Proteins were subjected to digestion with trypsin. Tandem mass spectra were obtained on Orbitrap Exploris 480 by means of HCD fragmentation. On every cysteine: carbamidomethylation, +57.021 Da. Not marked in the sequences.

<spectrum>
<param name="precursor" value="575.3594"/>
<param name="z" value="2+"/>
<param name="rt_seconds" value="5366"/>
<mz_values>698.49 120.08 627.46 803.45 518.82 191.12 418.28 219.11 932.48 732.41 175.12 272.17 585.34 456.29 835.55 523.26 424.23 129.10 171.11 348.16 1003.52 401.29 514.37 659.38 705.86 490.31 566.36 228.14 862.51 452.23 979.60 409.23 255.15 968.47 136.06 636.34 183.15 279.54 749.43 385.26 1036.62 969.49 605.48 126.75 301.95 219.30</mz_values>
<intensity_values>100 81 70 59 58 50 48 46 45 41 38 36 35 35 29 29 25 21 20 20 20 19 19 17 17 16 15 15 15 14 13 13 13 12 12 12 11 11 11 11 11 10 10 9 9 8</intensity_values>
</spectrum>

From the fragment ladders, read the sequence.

Precursor at m/z 575.3594 and 2+, hence neutral mass 1148.704 Da.

y ions: C-terminus first, starting mass water plus a proton (19.018):
y1 175.12: +156.10 = R
y3 401.29: +226.17 = maybe L/I + L/I
y4 514.37: +113.08 = L/I
y5 627.46: +113.09 = L/I
y6 698.49: +71.03 = A
y7 835.55: +137.06 = H
y9 979.60: +144.05 = a gap that could be G + S
y10 1036.62: +57.02 = G
Subtracting the last y ion from MH+: 113.09 = L/I

We read the b series from the N-terminus, starting from a proton (1.007):
b2 171.11: +170.10 = a gap that could be A + V, or G + L/I
b3 228.14: +57.03 = G
b5 452.23: +224.09 = a gap that could be H + S
b6 523.26: +71.03 = A
b7 636.34: +113.08 = L/I
b8 749.43: +113.09 = L/I
b9 862.51: +113.08 = L/I
The whole peptide (MH+ - H2O) lies 269.19 above the last b ion, matching a gap that could be L/I + R

Given the precursor mass, the b ion at 228.14 and the y ion at 835.55 break bonds that are 87.03 apart: S
Given the precursor mass, the b ion at 862.51 and the y ion at 175.12 break bonds that are 113.09 apart: L/I

The peptide LGGSHALLLLR is the match, with a theoretical mass of 1148.703 Da. Telling L from I takes more than these masses.

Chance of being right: 99%
Peak assignments: y1 175.12 | y3 401.29 | y4 514.37 | y5 627.46 | y6 698.49 | y7 835.55 | y7²⁺ 418.28 | y9 979.60 | y9²⁺ 490.31 | y10 1036.62 | y10²⁺ 518.82 | b2 171.11 | b3 228.14 | b5 452.23 | b6 523.26 | b7 636.34 | b8 749.43 | b9 862.51 | a5 424.23 | parent-H2O²⁺ 566.36